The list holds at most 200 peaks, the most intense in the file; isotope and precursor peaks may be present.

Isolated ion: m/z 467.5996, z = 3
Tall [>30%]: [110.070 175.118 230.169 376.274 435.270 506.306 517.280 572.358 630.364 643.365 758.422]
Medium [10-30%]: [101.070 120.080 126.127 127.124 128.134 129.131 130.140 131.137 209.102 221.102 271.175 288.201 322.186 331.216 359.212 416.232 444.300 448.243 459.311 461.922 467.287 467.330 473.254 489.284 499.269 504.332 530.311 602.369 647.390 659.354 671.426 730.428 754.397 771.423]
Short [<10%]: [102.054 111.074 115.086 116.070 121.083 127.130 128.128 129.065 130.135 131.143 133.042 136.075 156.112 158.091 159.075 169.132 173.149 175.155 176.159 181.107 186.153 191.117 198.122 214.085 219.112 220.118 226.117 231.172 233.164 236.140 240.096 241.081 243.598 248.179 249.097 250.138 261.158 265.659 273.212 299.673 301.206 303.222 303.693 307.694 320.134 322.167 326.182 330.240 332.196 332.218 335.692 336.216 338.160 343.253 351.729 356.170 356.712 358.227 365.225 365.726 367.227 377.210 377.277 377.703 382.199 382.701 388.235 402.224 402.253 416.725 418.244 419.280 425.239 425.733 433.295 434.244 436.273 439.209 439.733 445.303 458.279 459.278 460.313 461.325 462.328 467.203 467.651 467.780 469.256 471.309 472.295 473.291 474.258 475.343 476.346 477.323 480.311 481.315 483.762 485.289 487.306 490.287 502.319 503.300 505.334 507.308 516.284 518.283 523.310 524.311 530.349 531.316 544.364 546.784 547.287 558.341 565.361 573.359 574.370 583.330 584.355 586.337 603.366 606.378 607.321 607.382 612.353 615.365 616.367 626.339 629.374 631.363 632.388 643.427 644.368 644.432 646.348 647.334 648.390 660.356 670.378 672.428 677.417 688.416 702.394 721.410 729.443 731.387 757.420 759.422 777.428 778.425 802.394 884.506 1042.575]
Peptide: [TMT6plex]-EGTLQHAFLR
Estimated confidence: firm, 99%
Close rivals: -
PTMs: a TMT 6/10/11-plex tag on the N-terminus | Chemical formula: C60[13C]4H102N17[15N]O17 | Calculated mass: 1399.7775 Da | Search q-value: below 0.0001 | From protein: Nicalin (NCLN, A0ABI8ARF0) | Location: 330-339 | Taxon: Felis catus | Order not shown by the fragments: none
Peak annotations:
- imm. Q, 101.07
- imm. E, 102.05
- imm. H, 110.07
- imm. H isotope, 111.07
- imm. F, 120.08
- imm. F isotope, 121.08
- tag reporter, 126.13
- tag reporter, 127.12
- tag reporter, 127.13
- tag reporter, 128.13
- tag reporter, 128.13
- tag reporter, 129.13
- tag reporter, 130.14
- tag reporter, 130.14
- tag reporter, 131.14
- tag reporter, 131.14
- y1-NH3, 158.09
- int(GT), 159.08
- y1, 175.12
- int(HA-CO), 181.11
- int(AF-CO), 191.12
- int(HA), 209.10
- int(AF), 219.11
- tag ion, 230.17
- tag ion isotope, 231.17
- int(FL-CO), 233.16
- int(FL), 261.16
- y2-NH3, 271.18
- y2, 288.20
- y5^2, 322.19
- a1, 331.22
- int(AFL), 332.20
- a1 isotope, 332.22
- int(HAF), 356.17
- b1, 359.21
- y6-NH3^2, 377.70
- a2, 388.24
- b2, 416.23
- y3-NH3, 418.24
- y7-NH3^2, 434.24
- y3, 435.27
- y3 isotope, 436.27
- b6-NH3^2, 439.73
- b6^2, 448.24
- precursor-NH3^3, 461.92
- int(HAFL), 469.26
- b7^2, 483.76
- a3, 489.28
- a3 isotope, 490.29
- b3-H2O, 499.27
- y4, 506.31
- y4 isotope, 507.31
- b3, 517.28
- b3 isotope, 518.28
- a4, 602.37
- a4 isotope, 603.37
- b4-H2O, 612.35
- y5-NH3, 626.34
- b4, 630.36
- b4 isotope, 631.36
- y5, 643.37
- y5 isotope, 644.37
- a5, 730.43
- y6-NH3, 754.40
- b5, 758.42
- b5 isotope, 759.42
- y6, 771.42
- y7, 884.51
- y9, 1042.58

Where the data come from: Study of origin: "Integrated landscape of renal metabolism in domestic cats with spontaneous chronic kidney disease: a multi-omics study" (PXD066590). The sample analysed here came from Felis catus. The sample: material: kidney cortex. Protein cleavage by trypsin. The spectra were recorded on Orbitrap Fusion Lumos.